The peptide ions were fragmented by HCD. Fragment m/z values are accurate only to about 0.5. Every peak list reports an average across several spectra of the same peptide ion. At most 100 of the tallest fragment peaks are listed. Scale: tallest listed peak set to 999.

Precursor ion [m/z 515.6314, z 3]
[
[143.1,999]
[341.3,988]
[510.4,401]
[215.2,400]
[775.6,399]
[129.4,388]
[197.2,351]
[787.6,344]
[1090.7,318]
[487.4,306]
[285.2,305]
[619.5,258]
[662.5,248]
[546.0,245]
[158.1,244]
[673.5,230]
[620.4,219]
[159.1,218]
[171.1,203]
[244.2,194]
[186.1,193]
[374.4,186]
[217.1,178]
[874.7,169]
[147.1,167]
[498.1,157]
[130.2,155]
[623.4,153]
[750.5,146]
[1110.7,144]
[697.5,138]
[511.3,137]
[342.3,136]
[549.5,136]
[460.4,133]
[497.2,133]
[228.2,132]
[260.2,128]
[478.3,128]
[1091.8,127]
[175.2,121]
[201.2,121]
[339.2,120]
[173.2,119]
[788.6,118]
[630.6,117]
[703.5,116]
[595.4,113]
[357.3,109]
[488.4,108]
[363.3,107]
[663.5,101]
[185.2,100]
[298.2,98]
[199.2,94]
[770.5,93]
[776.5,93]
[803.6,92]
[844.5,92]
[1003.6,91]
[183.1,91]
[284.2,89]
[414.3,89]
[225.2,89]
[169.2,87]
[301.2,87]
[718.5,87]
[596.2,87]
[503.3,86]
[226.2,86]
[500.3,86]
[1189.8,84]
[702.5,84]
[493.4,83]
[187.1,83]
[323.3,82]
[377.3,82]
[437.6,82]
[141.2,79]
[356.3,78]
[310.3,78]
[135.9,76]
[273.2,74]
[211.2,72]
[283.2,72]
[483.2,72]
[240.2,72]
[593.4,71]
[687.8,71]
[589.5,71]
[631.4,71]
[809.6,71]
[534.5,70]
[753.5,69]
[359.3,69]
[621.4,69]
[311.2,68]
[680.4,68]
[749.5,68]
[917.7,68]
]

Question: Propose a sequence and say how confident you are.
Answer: GLNAVSEVLLAHPPK (confidence 0.99)

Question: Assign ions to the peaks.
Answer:
143.1 → a2
341.3 → y3
775.6 → y7
1090.7 → y10
285.2 → b3
662.5 → y6
546.0 → y10^2
171.1 → b2
244.2 → y2
874.7 → y8
147.1 → y1
549.5 → y5
478.3 → y4
1091.8 → y10 13C
339.2 → b4-NH3
595.4 → y11^2
663.5 → y6 13C
770.5 → b8
776.5 → y7 13C
1003.6 → y9
1189.8 → y11
323.3 → y3-H2O
356.3 → b4
687.8 → y13^2
534.5 → b11^2

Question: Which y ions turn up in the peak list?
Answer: y1, y2, y3, y4, y5, y6, y7, y8, y9, y10, y11 and y13.

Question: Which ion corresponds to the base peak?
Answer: Peak m/z 143.1 -> a2: the first 2 residues (GL), charge 1+, minus CO.

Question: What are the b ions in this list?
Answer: b2, b3, b4, b8 and b11.

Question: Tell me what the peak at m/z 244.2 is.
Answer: Assignment for m/z 244.2: y2, i.e. the last 2 residues (PK), charge 1+.